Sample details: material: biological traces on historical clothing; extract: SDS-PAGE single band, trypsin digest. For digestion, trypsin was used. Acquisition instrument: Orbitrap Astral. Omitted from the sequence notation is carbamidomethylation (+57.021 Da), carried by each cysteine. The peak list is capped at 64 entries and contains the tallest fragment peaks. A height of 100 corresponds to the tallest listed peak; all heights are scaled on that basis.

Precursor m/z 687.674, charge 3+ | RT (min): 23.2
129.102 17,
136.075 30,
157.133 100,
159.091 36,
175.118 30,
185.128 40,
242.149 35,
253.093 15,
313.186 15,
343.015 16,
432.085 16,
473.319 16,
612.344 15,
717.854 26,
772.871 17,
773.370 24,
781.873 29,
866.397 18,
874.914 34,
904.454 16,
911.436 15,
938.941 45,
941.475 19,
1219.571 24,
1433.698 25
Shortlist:
1. ALGAWETIDYSHEDVAKR	0.99
Molecular formula: C91H137N25O30
Calculated monoisotopic mass: 2059.9963 Da
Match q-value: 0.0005
Peak assignments: a2 = 157.13, y16^2 = 938.94, b2 = 185.13, W immonium = 159.09, b3 = 242.15, y14^2 = 874.91, y1 = 175.12, Y immonium = 136.08, y13^2 = 781.87, y12 = 1433.70, y13-H2O^2+i = 773.37, y10 = 1219.57, y8 = 941.48, y14-NH3^2 = 866.40, y13-H2O^2 = 772.87, y4 = 473.32, b4 = 313.19